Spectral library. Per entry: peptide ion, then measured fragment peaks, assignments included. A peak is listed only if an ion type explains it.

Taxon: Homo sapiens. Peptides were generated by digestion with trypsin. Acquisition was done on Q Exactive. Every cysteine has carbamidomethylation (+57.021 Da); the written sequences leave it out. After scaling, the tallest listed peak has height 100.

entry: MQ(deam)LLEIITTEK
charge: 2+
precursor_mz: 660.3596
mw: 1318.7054
mz: [227.175,233.095,243.133,261.090,356.218,374.174,377.204,478.251,591.335,704.419,815.452,833.460,946.546,1041.623,1059.633,1188.662]
ab: [4.9,16.4,5.3,34.0,11.1,20.8,9.2,28.9,26.5,46.0,14.7,99.8,87.5,7.7,100.0,25.1]
ion: ["int. LL","a2","int. Q(deam)L","b2","int. Q(deam)LL","b3","y3","y4","y5","y6","y7-H2O","y7","y8","y9-H2O","y9","y10"]
Assignment confidence: near certain

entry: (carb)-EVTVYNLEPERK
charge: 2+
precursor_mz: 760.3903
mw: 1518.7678
mz: [173.056,355.161,373.172,454.230,529.310,658.353,771.431,885.478,1031.519,1048.542,1147.608,1248.659,1347.721]
ab: [3.7,13.6,4.2,9.1,14.4,10.8,11.9,32.1,15.3,100.0,33.4,47.4,7.7]
ion: ["b1","b3-H2O","b3","b4-H2O","y4","y5","y6","y7","y8-NH3","y8","y9","y10","y11"]
Assignment confidence: very likely